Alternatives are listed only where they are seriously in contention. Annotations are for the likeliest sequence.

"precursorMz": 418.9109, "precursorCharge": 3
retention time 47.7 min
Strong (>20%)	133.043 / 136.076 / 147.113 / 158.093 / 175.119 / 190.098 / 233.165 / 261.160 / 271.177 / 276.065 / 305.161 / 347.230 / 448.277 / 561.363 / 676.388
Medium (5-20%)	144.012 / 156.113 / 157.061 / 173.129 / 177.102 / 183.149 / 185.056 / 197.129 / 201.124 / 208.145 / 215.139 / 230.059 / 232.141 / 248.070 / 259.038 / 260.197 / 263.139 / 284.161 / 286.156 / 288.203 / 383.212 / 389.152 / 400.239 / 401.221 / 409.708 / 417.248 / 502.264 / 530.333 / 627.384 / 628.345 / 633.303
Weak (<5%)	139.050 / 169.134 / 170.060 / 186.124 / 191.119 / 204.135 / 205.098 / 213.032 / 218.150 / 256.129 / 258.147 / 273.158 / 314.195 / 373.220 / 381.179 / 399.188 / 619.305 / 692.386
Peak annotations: 175.119 y1 +R; 288.203 y2 +I; 417.248 y3 +E; 530.333 y4 +I; 627.384 y5 +P; 314.195 y5^2+; 201.124 b2 +IS; 628.345 b6; 158.093 y1-17; 271.177 y2-17; 173.129 a2
Possible identities: {"ISK[Carbamidomethyl]GANPIEIR": 0.60, "[Carbamidomethyl]-ISKGANPIEIR": 0.10}
Measured neutral mass: 1253.711 Da

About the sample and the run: In terms of species, the sample is from Bombyx mori. Experimental condition: material: whole animal; time: egg, freshly laid (white); stage: egg. The protein sample was treated with trypsin for digestion. Which instrument and fragmentation? Orbitrap Exploris 480 and HCD.